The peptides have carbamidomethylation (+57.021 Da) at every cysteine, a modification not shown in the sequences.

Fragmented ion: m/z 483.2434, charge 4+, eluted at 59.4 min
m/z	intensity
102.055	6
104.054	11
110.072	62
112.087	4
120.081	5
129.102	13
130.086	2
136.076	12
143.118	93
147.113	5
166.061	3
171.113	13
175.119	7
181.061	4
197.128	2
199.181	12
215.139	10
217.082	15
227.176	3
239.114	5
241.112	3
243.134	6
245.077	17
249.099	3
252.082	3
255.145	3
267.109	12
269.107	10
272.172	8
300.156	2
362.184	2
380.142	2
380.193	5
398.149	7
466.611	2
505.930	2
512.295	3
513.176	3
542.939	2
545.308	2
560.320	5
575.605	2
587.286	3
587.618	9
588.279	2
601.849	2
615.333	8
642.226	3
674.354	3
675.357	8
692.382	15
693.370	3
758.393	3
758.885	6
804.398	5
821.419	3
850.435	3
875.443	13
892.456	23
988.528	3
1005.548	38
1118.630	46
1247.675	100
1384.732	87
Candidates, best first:
  GLDEMHEIIAEYTRPR	0.99
Calculated mass: 1928.9414 Da
Mass error: +1.6 ppm
Explained intensity: 89%
Observed mass: 1928.944 Da
Peak labels:
| m/z | ion |
|---|---|
| 175.119 | y(1)+ |
| 272.172 | y(2)+ |
| 692.382 | y(5)+ |
| 821.419 | y(6)+ |
| 892.456 | y(7)+ |
| 1005.548 | y(8)+ |
| 1118.630 | y(9)+ |
| 1247.675 | y(10)+ |
| 1384.732 | y(11)+ |
| 758.393 | y(12)++ |
| 505.930 | y(12)+++ |
| 587.286 | y(14)+++ |
| 171.113 | b(2)+ |
| 255.145 | y(2)-NH3+ |
| 512.295 | y(4)-NH3+ |
| 675.357 | y(5)-NH3+ |
| 804.398 | y(6)-NH3+ |
| 875.443 | y(7)-NH3+ |
| 988.528 | y(8)-NH3+ |
| 615.333 | y(10)-H2O++ |
| 143.118 | a(2)+ |
| 199.181 | internal II-CO |
| 215.139 | internal EI-CO |
| 217.082 | internal DE-CO |
| 227.176 | internal II |
| 239.114 | internal HE-CO |
| 241.112 | internal MH-CO |
| 243.134 | internal EI |
| 245.077 | internal DE |
| 249.099 | internal HE-H2O |
| 267.109 | internal HE |
| 269.107 | internal MH |
| 362.184 | internal HEI-H2O |
| 380.142 | internal EMH-H2O |
| 380.193 | internal HEI |
| 398.149 | internal EMH |
| 513.176 | internal DEMH |
| 102.055 | immonium E |
| 104.054 | immonium M |
| 110.072 | immonium H |
| 112.087 | immonium R-NH3 |
| 136.076 | immonium Y |

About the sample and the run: Digestion of the proteins employed trypsin. Acquired on Q Exactive.